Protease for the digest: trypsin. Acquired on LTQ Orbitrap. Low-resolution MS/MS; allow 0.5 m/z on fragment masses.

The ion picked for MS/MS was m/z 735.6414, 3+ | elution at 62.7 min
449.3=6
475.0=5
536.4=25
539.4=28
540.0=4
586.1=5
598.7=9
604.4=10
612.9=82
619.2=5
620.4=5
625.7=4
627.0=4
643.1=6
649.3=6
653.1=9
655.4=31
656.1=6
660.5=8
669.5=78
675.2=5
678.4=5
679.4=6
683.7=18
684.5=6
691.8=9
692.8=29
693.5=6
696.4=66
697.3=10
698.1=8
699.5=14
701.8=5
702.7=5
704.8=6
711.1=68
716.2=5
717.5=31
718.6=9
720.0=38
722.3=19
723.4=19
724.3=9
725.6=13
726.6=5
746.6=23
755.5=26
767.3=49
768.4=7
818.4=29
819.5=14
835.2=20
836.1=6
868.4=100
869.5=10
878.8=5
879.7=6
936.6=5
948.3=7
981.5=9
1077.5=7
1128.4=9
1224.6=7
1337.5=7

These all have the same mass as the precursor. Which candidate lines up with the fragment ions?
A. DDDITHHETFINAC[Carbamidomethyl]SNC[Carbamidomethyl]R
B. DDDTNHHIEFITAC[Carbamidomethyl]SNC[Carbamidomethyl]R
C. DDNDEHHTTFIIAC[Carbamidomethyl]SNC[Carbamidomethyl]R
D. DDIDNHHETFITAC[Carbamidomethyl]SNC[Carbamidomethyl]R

Answer: B
Tally of matched b and y ions: 9 for A, 21 for B, 9 for C and 18 for D.

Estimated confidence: confident
Annotated peaks: 449.3 [y3], 536.4 [y4], 539.4 [b9(2+)], 612.9 [b10(2+)], 669.5 [b11(2+)], 696.4 [y5], 697.3 [y5 13C], 711.1 [b12-H2O(2+)], 720.0 [b12(2+)], 746.6 [b13-H2O(2+)], 755.5 [b13(2+)], 767.3 [y6], 768.4 [y6 13C], 818.4 [b7-NH3], 819.5 [b7-NH3 13C], 835.2 [b7], 836.1 [b7 13C], 868.4 [y7], 869.5 [y7 13C], 878.8 [b15(2+)], 948.3 [b8], 981.5 [y8], 1077.5 [b9], 1128.4 [y9], 1224.6 [b10], 1337.5 [b11]